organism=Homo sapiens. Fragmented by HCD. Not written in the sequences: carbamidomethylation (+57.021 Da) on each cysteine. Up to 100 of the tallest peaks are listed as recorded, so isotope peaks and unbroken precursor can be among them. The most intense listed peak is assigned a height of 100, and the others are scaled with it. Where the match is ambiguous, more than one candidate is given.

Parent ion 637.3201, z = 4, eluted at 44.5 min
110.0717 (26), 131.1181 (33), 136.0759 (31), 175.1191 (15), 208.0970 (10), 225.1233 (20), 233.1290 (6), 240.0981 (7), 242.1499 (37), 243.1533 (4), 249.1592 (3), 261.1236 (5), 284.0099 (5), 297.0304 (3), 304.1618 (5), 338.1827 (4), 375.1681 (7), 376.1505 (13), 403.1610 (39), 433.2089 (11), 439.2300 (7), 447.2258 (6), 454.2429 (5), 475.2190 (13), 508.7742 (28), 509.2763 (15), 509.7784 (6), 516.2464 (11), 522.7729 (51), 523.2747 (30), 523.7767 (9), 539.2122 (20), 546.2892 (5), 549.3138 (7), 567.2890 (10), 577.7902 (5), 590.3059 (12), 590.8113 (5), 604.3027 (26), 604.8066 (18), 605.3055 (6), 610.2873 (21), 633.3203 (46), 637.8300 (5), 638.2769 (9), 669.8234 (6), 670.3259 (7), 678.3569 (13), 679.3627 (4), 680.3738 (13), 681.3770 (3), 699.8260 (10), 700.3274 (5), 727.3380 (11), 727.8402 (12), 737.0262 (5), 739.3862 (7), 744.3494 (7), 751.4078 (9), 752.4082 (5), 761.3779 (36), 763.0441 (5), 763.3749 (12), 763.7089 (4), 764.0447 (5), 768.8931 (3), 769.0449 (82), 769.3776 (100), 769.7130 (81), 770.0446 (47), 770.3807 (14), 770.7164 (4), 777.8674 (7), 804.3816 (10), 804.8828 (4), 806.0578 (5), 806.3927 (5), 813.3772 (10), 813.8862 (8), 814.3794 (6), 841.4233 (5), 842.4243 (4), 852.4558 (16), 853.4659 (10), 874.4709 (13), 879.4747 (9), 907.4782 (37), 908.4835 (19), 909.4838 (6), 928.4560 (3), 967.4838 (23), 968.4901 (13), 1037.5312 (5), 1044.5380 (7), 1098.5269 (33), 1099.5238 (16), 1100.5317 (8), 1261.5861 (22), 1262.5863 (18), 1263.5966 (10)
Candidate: LQPGAPRPYPAHYMDTAIQTYR 0.99
Modifications: none
Molecular formula: C115H172N32O32S
Monoisotopic mass: 2545.2536 Da
Error: -0.9 ppm
Matched intensity: 45%
Bond coverage: 12 of 21
Order taken from the database: L1-Q2, P3-A11
Marked peaks: y20^3 iso1 (769.3776), y20^3 (769.0449), y20^3 iso2 (769.7130), y20^3 iso3 (770.0446), b2 (242.1499), y9 (1098.5269), immonium Y (136.0759), immonium H (110.0717), y8 (967.4838), y10 (1261.5861), b2-17 (225.1233), y10 iso1 (1262.5863), y7 (852.4558), y9 iso1 (1099.5238), y1 (175.1191), y5 (680.3738), y8 iso1 (968.4901), y11^2 (699.8260), y10 iso2 (1263.5966), y4 (567.2890), y7 iso1 (853.4659), y6 (751.4078), y9 iso2 (1100.5317), y3 (439.2300), b20^3 (737.0262), y11^2 iso1 (700.3274), y6 iso1 (752.4082), b2 iso1 (243.1533), y2 (338.1827), y5 iso1 (681.3770)